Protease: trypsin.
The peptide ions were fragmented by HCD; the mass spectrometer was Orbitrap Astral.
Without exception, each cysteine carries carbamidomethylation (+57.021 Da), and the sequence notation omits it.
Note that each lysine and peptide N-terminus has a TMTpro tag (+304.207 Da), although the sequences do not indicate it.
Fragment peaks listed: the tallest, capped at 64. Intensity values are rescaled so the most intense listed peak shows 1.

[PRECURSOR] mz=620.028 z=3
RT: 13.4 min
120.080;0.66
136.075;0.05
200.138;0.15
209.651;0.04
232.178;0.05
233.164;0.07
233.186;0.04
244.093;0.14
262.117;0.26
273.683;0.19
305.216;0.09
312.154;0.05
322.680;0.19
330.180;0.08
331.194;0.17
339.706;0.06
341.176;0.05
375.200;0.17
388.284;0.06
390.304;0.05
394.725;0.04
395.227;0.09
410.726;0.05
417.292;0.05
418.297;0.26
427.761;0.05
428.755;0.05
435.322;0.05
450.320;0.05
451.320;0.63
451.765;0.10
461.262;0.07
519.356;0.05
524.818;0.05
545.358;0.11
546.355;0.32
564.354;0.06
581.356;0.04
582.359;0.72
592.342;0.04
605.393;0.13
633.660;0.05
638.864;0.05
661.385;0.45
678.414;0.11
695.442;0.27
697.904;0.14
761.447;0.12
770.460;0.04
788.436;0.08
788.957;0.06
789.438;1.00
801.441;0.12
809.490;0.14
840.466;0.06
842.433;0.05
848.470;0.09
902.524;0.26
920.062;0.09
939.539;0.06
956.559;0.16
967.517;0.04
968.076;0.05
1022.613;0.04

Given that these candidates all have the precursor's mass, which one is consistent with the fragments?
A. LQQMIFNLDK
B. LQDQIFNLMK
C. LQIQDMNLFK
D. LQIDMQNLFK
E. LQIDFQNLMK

Candidate B. b and y ions matched: 3 for A, 10 for B, 5 for C, 3 for D and 6 for E.

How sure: confident, 99%
Identified fragments: 120.080 -> Imm-F | 244.093 -> int QD | 262.117 -> int FN | 305.216 -> cleaved tag | 375.200 -> int IFN | 390.304 -> a1 | 418.297 -> b1 | 451.320 -> y1 | 546.355 -> b2 | 582.359 -> y2 | 661.385 -> b3 | 678.414 -> y3-NH3 | 695.442 -> y3 | 761.447 -> a4 | 789.438 -> b4 | 809.490 -> y4 | 902.524 -> b5 | 956.559 -> y5